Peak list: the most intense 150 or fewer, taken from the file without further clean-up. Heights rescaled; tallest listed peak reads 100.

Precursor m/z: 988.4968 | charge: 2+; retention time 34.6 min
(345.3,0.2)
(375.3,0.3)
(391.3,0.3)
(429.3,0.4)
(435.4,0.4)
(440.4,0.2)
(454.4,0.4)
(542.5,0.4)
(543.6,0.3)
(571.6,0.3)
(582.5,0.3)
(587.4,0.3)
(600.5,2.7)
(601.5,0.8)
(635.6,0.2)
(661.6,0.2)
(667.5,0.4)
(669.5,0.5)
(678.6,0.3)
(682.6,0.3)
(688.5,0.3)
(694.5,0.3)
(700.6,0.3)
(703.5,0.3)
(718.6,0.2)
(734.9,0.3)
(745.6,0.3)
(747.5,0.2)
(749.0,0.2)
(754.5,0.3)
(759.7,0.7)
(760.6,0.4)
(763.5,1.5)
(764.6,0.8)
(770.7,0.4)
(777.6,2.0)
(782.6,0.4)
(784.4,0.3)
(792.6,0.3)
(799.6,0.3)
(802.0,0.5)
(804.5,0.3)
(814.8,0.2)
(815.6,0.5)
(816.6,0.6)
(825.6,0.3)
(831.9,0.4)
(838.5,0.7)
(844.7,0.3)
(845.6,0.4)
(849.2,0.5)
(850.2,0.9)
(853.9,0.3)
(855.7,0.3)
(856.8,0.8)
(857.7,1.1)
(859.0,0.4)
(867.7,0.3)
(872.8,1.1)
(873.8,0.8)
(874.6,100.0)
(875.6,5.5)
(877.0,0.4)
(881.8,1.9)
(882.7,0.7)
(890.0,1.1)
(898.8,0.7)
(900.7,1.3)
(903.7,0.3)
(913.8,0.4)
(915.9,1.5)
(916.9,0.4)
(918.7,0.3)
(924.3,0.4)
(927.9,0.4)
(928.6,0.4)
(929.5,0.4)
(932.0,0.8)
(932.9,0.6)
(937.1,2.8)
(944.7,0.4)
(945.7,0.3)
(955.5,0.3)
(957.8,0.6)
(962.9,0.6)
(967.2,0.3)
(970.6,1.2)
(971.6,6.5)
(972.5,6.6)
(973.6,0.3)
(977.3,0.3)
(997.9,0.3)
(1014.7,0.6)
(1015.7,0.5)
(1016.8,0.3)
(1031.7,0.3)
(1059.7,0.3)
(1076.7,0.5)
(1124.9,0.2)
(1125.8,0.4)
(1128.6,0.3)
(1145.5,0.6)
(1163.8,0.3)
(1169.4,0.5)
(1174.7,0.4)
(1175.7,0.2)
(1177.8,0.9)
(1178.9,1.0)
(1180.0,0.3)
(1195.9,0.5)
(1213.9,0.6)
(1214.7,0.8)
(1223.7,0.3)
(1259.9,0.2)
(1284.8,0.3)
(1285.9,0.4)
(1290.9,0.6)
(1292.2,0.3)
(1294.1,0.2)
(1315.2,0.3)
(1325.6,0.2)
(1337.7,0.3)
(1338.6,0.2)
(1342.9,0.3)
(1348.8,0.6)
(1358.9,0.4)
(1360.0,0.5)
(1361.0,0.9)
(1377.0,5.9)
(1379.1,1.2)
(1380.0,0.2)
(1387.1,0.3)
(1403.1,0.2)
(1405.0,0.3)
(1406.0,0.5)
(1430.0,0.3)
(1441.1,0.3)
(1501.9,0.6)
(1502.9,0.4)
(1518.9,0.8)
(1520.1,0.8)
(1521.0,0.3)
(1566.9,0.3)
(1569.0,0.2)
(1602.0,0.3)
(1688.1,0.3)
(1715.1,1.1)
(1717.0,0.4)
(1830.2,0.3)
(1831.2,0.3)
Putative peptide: ITSGVNNLYNHYPQIDK
Conf.: 90%
PTMs: none; Formula: C88H134N24O28; Theoretical neutral mass: 1974.9799 Da; Intensity explained: 5%; Bond coverage: 1 of 16; Neutral mass: 1974.979 Da
Annotated peaks: 1377.0 = b12, 600.5 = y5, 601.5 = y5 13C

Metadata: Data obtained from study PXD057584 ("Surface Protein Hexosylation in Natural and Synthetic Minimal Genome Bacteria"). Species listed for the study: Mycoplasmoides genitalium G37 and Mycoplasma mycoides subsp. capri str. GM12. The study tests whether the surface protein hexosylation system, which uses hexoses cleaved from exogenous oligosaccharides, is conserved in minimal-genome mycoplasmas, including the synthetic minimal bacterium JCVI-Syn3A. Membrane-enriched proteins were digested and analysed by LC-MS/MS to find hexosylated peptides and sites. The sample: strain: JCVI-Syn3A; material: membrane-enriched cell fraction; genotype: synthetic minimal genome; medium: SP4 medium with 3 mg/mL maltose; time: stationary phase; extract: trypsin/Lys-C digest, C18 cleanup. Protease used: trypsin. MS instrument: LTQ Orbitrap Velos Pro. Fragment tolerance: 0.5 m/z.